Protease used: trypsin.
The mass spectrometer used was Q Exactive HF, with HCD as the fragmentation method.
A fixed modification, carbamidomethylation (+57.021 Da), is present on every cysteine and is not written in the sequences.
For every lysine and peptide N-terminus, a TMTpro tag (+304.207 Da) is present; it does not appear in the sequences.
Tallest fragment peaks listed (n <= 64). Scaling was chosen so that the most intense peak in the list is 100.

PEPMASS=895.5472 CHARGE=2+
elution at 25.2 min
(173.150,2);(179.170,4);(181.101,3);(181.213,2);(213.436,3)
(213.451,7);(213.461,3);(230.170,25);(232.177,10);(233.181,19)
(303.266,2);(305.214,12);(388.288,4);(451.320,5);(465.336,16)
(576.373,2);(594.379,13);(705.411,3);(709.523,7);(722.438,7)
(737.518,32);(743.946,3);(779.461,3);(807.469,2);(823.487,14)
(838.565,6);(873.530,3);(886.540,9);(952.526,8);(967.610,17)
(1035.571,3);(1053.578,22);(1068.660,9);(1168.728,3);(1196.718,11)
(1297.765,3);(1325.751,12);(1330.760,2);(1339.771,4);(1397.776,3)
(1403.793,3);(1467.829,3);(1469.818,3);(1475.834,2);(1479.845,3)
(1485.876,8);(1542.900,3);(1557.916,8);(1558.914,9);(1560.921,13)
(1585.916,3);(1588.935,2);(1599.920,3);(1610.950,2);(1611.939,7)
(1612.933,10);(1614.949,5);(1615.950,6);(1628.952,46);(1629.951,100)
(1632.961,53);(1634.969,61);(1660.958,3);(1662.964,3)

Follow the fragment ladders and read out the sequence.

A neutral mass of 1789.080 Da follows from the precursor at m/z 895.5472 with charge 2+.

In the y series, reading runs from the C-terminus and begins at water plus a proton (19.018):
y1 451.320: +432.302 = K(+304.21)
y2 594.379: +143.059 = E(+14.02)
y3 722.438: +128.059 = Q
y4 823.487: +101.049 = T
y5 952.526: +129.039 = E
y6 1053.578: +101.052 = T
What is left from the last y ion to MH+: 736.51 = K(+304.21) with the terminal +304.21

The b series is read from the N-terminus and starts from a proton (1.007):
b1 737.518: +736.511 = K(+304.21) with the terminal +304.21
b2 838.565: +101.047 = T
b3 967.610: +129.045 = E
b4 1068.660: +101.050 = T
b5 1196.718: +128.058 = Q
b6 1339.771: +143.053 = E(+14.02)
From: last b ion; to: whole peptide (MH+ - H2O); difference: 432.31 = K(+304.21)

Sequence matched: KTETQE(me)K (theoretical mass 1789.077 Da).

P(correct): 90%
Fragment assignments: {"b1": 737.518, "y6": 1053.578, "b3": 967.610, "y4": 823.487, "y2": 594.379, "cleaved tag": 305.214, "b5": 1196.718, "b4": 1068.660, "precursor-H2O(2+)": 886.540, "y5": 952.526, "y3": 722.438, "a1": 709.523, "b2": 838.565, "y1": 451.320, "b6": 1339.771, "y6-H2O": 1035.571, "a5": 1168.728, "y3-NH3": 705.411, "y2-H2O": 576.373}